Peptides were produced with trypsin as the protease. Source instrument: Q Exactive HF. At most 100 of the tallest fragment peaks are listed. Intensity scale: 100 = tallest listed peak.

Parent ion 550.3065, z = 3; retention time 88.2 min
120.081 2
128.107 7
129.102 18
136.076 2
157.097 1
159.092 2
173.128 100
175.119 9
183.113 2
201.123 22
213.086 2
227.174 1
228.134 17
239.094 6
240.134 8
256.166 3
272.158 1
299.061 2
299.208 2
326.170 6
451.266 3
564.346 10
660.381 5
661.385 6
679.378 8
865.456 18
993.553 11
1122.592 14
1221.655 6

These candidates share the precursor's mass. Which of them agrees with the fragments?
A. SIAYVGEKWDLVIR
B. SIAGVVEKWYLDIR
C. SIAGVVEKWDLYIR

C = SIAGVVEKWDLYIR. Matched b and y ion counts: 3 for A, 8 for B and 10 for C.

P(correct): 0.99
Peak annotations:
- internal-GV-CO, 129.102
- Imm-Y, 136.076
- internal-GV, 157.097
- Imm-W, 159.092
- a2, 173.128
- y1, 175.119
- b2-H2O, 183.113
- b2, 201.123
- internal-AGV, 228.134
- internal-GVV, 256.166
- b3, 272.158
- y3, 451.266
- y4, 564.346
- y5, 679.378
- y6, 865.456
- y7, 993.553
- y8, 1122.592
- y9, 1221.655